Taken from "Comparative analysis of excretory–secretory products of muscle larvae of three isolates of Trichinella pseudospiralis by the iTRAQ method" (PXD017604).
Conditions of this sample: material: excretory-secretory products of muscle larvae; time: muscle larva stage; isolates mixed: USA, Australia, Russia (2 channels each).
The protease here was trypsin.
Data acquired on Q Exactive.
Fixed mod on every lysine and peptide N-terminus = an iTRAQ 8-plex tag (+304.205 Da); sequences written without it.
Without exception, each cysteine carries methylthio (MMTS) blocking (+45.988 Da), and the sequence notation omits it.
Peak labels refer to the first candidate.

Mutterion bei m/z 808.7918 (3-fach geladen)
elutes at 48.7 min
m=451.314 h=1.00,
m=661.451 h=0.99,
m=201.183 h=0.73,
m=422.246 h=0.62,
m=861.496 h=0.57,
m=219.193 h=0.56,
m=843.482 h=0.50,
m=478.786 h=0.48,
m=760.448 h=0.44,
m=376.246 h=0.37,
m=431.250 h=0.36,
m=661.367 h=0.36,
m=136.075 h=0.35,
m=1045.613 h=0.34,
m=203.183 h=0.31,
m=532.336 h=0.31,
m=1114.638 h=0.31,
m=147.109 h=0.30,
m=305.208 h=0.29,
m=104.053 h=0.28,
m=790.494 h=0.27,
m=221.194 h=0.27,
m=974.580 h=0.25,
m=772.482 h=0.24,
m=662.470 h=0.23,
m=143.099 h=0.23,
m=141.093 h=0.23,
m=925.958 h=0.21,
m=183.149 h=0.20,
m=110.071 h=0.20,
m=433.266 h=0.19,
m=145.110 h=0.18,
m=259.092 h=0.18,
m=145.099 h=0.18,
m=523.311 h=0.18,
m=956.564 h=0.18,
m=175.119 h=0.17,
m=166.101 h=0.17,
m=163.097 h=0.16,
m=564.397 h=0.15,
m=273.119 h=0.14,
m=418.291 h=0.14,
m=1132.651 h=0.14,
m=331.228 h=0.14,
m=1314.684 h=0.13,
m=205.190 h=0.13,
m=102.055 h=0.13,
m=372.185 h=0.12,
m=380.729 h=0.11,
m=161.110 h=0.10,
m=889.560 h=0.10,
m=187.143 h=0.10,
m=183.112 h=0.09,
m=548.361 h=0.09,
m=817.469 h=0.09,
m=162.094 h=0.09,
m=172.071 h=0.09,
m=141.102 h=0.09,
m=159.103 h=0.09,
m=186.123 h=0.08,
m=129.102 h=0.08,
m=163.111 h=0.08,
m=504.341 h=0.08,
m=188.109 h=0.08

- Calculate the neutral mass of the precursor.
  2423.354 Da, obtained as 3 × (m/z − 1.00728).

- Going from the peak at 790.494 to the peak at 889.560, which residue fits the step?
  Delta = 99.066; match: valine (V) (residue mass 99.068).

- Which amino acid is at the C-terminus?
  It is lysine (K).

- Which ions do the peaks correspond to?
  m/z 451.314: y1 +K
m/z 564.397: y2 +I
m/z 661.451: y3 +P
m/z 331.228: y3^2+
m/z 790.494: y4 +E
m/z 889.560: y5 +V
m/z 376.246: b1 +A
m/z 433.266: b2 +G
m/z 532.336: b3 +V
m/z 661.367: b4 +E
m/z 760.448: b5 +V
m/z 861.496: b6 +T
m/z 974.580: b7 +L
m/z 1045.613: b8 +A
m/z 1132.651: b9 +S
m/z 772.482: y4-H2O
m/z 843.482: b6-H2O
m/z 956.564: b7-H2O
m/z 1114.638: b9-H2O
m/z 504.341: a3
m/z 172.071: internal GN
m/z 273.119: internal TGN
m/z 372.185: internal TGNV
m/z 102.055: imm E
m/z 104.053: imm M

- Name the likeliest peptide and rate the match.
  AGVEVTLASMTGNVEPIK, 99%

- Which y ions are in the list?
  y1, y2, y3, y4 and y5.